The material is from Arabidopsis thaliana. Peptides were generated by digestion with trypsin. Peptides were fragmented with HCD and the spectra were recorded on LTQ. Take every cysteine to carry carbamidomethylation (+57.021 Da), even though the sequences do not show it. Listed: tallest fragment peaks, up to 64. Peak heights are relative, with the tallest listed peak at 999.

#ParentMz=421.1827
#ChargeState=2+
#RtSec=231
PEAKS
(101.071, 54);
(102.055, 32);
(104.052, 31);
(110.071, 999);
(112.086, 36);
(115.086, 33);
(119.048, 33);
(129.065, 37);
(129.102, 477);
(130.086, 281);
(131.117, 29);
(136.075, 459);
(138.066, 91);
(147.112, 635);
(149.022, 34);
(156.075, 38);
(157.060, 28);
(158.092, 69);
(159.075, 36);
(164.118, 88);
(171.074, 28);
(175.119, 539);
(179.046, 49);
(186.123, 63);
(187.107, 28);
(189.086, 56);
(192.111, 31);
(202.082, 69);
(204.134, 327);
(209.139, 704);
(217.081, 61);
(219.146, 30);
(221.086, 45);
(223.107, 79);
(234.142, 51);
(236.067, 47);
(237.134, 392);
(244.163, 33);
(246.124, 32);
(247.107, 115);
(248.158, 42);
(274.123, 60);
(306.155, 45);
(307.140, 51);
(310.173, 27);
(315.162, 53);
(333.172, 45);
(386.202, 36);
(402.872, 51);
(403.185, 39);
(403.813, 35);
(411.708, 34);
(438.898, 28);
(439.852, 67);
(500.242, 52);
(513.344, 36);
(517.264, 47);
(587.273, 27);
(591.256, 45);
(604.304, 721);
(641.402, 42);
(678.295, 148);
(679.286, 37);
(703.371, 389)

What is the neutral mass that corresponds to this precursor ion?
M = (m/z − 1.00728) × 2 = 840.351 Da.

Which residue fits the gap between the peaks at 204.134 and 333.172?
That is a gap of 129.038, so it matches glutamate (E) (residue mass 129.043).

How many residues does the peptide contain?
The peptide has 7 residues.

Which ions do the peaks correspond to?
y1 = 147.112; y2 = 204.134; y3 = 333.172; y5 = 591.256; y6 = 678.295; y1-H2O = 129.102; y1-NH3 = 130.086; y2-H2O = 186.123; y2-NH3 = 187.107; y3-H2O = 315.162; a2 = 223.107; immonium E = 102.055; immonium Y = 136.075

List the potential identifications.
YSEEEGK (fairly confident)